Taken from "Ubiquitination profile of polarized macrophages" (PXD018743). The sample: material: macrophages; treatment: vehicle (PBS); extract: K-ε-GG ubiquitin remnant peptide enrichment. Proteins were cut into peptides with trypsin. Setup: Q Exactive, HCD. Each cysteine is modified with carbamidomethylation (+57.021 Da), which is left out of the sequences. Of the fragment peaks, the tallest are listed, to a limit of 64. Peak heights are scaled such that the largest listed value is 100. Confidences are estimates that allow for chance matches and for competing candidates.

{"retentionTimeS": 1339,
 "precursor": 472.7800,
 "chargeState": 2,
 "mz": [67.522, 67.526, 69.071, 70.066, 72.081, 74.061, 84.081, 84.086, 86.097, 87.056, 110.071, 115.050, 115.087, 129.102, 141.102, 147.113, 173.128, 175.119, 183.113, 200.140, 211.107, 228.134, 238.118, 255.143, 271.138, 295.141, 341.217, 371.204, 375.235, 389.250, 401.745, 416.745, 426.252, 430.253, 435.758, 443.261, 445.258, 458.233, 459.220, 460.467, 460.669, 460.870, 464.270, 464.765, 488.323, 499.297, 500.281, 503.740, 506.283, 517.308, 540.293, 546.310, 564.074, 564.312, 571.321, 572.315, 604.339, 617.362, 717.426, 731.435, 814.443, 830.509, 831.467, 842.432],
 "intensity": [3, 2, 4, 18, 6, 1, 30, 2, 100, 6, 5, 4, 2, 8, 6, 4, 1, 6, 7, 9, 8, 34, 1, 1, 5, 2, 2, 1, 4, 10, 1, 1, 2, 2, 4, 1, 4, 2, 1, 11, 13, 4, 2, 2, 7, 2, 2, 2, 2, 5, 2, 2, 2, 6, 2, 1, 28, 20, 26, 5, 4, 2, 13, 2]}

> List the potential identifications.
INLSQK[+114.0429]K
Estimated confidence: confident

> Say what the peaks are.
84.081 Imm-K-NH3, 86.097 Imm-L/I, 87.056 Imm-N, 129.102 y1-H2O, 147.113 y1, 200.140 a2, 211.107 b2-NH3, 228.134 b2, 341.217 b3, 371.204 int(QK[+114.0429]), 389.250 y2, 458.233 int(SQK[+114.0429]), 464.270 prec-NH3^2, 499.297 y3-H2O, 500.281 y3-NH3, 517.308 y3, 571.321 int(LSQK[+114.0429]), 604.339 y4, 717.426 y5, 814.443 y6-NH3, 831.467 y6

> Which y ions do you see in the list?
y1, y2, y3, y4, y5 and y6.

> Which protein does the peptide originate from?
Coatomer subunit beta (Copb1, Q9JIF7), residues 944 to 950.

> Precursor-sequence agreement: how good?
The computed m/z is 472.7798; the error is therefore +0.4 ppm.